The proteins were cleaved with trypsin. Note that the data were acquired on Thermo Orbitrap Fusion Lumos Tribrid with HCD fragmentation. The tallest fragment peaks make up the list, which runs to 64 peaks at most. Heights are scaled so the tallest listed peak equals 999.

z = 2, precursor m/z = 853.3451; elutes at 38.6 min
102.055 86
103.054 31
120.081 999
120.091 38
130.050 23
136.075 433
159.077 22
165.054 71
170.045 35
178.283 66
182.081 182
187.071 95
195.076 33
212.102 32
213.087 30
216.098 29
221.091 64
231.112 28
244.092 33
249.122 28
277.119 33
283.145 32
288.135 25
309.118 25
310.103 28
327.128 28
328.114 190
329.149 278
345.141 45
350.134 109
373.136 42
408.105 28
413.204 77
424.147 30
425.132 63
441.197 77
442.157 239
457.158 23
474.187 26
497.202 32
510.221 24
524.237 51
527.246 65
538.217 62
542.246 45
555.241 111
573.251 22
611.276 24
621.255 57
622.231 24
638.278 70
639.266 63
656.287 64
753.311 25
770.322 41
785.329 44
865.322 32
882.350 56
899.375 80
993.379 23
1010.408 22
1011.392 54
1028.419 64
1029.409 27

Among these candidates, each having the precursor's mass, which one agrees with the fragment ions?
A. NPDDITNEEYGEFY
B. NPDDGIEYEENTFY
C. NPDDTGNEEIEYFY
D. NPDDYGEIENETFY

Candidate A: NPDDITNEEYGEFY.

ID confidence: 0.99
Labelled peaks:
- immonium E, 102.055
- immonium F, 120.081
- immonium Y, 136.075
- internal GE-CO, 159.077
- y1, 182.081
- internal GE, 187.071
- b2-NH3, 195.076
- b2, 212.102
- internal PD, 213.087
- internal TN, 216.098
- internal YG, 221.091
- internal NE, 244.092
- internal EF-CO, 249.122
- internal EF, 277.119
- b3-H2O, 309.118
- b3-NH3, 310.103
- b3, 327.128
- internal PDD, 328.114
- y2, 329.149
- internal TNE, 345.141
- internal EYG, 350.134
- internal NEE, 373.136
- b4-H2O, 424.147
- b4-NH3, 425.132
- internal PDDI, 441.197
- b4, 442.157
- y4-H2O, 497.202
- a5, 527.246
- b5-NH3, 538.217
- internal PDDIT, 542.246
- b5, 555.241
- b6-H2O, 638.278
- b6-NH3, 639.266
- b6, 656.287
- b7-NH3, 753.311
- b7, 770.322
- b8-NH3, 882.350
- b8, 899.375
- b9-H2O, 1010.408
- b9-NH3, 1011.392
- b9, 1028.419